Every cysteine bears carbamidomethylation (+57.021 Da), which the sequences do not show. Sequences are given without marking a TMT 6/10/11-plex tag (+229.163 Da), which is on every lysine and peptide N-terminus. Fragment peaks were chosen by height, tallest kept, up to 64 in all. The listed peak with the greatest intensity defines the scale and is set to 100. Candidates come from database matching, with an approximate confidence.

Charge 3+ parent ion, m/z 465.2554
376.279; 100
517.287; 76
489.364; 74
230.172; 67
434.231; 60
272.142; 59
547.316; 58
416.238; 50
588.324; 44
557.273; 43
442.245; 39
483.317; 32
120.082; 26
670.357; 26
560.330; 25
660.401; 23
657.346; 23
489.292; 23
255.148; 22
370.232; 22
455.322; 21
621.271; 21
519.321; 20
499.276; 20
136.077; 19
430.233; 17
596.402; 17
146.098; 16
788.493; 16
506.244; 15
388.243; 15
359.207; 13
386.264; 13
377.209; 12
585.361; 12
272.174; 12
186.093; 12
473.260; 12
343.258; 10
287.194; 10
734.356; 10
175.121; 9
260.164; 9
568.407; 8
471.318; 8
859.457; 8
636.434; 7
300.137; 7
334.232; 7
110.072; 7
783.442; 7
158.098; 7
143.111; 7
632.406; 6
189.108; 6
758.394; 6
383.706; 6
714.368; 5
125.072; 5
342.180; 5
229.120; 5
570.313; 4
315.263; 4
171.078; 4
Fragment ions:
y1: 175.121
y2: 272.174
y3: 359.207
y4: 506.244
y5: 621.271
y6: 734.356
b1: 377.209
b2: 434.231
b3: 547.316
b4: 660.401
y2-NH3: 255.148
y3-NH3: 342.180
y4-CH4SO: 442.245
y5-CH4SO: 557.273
y6-CH4SO: 670.357
y7-CH4SO: 783.442
b2-CH4SO: 370.232
b3-CH4SO: 483.317
b4-CH4SO: 596.402
a3: 519.321
a4: 632.406
intact tag: 230.172
Top hit: M[+15.9949]GLLLDM[+15.9949]SPR [0.99]
Modified residues: oxidation on M1 and oxidation on M7 | Chemical formula: C56[13C]4H105N14[15N]O18S2 | Error: +9.7 ppm | Backbone bonds with an ion: 9 of 9 | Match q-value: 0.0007 | Stretches of unproven order: none

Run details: The sample was taken from Desulfitobacterium hafniense DCB-2. Conditions of this sample: strain: DCB-2; material: cells; extract: OFF-Gel peptide fraction; fraction: 05. The digesting enzyme was trypsin. MS2 spectra: HCD, acquired on Orbitrap Fusion Lumos.